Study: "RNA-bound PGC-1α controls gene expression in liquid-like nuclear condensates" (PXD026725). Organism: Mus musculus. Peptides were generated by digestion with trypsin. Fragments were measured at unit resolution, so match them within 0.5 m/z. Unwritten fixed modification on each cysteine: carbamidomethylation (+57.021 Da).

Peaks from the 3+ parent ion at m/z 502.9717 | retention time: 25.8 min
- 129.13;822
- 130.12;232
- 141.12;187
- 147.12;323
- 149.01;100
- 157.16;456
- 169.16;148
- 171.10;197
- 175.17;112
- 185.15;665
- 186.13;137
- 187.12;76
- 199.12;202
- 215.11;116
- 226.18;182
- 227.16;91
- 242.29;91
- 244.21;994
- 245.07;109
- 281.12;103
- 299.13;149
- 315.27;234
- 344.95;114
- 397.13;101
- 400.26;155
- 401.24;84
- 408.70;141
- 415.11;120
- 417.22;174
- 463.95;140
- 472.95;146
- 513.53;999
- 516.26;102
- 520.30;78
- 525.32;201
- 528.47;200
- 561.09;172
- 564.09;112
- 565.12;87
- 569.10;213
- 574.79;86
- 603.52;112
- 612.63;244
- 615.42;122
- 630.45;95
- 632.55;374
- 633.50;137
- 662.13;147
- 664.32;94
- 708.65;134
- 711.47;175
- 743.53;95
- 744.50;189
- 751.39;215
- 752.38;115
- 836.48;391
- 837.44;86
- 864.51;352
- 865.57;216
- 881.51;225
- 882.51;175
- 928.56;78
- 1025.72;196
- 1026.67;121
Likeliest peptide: ALVPTPGKKGAATPAK
Probability correct: 80%
Not ruled out: ALVPTPGKKGAATAPK, probability 20%
Two adjacent residues could be the other way round.
Ion assignments for the first candidate:
147.12  y1
315.27  y3
244.21  y5²⁺
615.42  y7
743.53  y8
928.56  y10
1025.72  y11
513.53  y11²⁺
564.09  y12²⁺
612.63  y13²⁺
662.13  y14²⁺
185.15  b2
129.13  y1-H2O
157.16  a2
1026.67  y11+i